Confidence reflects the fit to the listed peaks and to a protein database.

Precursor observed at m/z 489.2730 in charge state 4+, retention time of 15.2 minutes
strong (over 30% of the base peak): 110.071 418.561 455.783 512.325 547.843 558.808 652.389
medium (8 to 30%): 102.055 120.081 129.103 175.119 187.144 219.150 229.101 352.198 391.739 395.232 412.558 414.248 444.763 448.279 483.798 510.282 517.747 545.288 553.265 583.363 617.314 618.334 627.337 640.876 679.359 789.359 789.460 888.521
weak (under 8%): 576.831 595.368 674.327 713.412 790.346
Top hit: VRASMEDAALSAPRPVRK
Chance of being right: 0.90
Calculated mass: 1953.0578 Da
Precursor mass error: +2.6 ppm
Share of listed intensity explained: 32%
Bonds covered: 8 of 17
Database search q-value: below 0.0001
Source protein: Cell divisionFtsK/SpoIIIE (Amuc_2076, B2UPB4)
Position in protein: 202-219
Species: Akkermansia muciniphila
Annotation: y5+++ at 219.150, y8++ at 455.783, y9++ at 512.325, y10++ at 547.843, y11++ at 583.363, y12++ at 640.876, b4+ at 414.248, b5+ at 545.288, b6+ at 674.327, b7+ at 789.359, y1-H2O+ at 129.103, b2-NH3++ at 120.081, imm(E) at 102.055
Looks chimeric with: TLHPMVHGGLLHR/3 at m/z 489.94, with y1+ at 175.119, b3+ at 352.198, y5+ at 595.368, y6+ at 652.389, b6+ at 679.359, y8+ at 888.521

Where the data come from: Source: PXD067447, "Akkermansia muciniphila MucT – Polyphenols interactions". The material is from Akkermansia muciniphila ATCC BAA-835. Experimental condition: strain: MucT (ATCC BAA-835); material: cells; medium: basal medium; treatment: vehicle control; time: 12 h. The proteins were cleaved with trypsin. Instrument and fragmentation method: Orbitrap Exploris 480, HCD.